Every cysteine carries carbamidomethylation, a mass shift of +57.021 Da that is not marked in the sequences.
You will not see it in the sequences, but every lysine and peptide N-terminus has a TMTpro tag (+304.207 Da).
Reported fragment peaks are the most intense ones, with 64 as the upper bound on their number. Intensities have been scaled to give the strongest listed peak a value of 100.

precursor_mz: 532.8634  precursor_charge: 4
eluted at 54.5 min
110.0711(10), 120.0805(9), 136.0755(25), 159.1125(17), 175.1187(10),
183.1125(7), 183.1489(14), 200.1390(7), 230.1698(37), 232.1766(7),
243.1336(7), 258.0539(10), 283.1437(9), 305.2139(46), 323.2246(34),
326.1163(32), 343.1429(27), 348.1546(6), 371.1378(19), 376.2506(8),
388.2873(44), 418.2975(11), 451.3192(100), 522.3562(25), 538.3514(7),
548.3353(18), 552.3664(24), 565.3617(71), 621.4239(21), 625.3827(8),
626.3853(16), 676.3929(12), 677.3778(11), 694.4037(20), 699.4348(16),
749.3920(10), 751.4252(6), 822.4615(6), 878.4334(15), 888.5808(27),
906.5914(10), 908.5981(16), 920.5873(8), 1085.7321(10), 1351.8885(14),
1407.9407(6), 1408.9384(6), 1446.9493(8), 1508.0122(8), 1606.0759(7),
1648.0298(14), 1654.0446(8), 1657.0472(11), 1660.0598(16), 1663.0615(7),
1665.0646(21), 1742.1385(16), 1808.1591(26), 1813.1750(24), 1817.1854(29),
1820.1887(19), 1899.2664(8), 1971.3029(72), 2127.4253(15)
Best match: AKKPAVVAK
Confidence in the match: 0.99
PTMs: only the fixed ones
Chemical formula: C74[13C]28H178N16[15N]8O22
Theoretical neutral mass: 2127.4250 Da
Peaks accounted for: tag ion = 305.2139; b1 = 376.2506; y1 = 451.3192; y2 = 522.3562; y3 = 621.4239; y6 = 888.5808; b5 = 1408.9384; b6 = 1508.0122

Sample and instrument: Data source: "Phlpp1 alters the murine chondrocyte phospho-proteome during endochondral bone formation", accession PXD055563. Sample from Mus musculus. The sample: material: chondrocytes; extract: total protein (unenriched); fraction: 03. The peptides result from digestion with trypsin. Instrument = Orbitrap Fusion Lumos.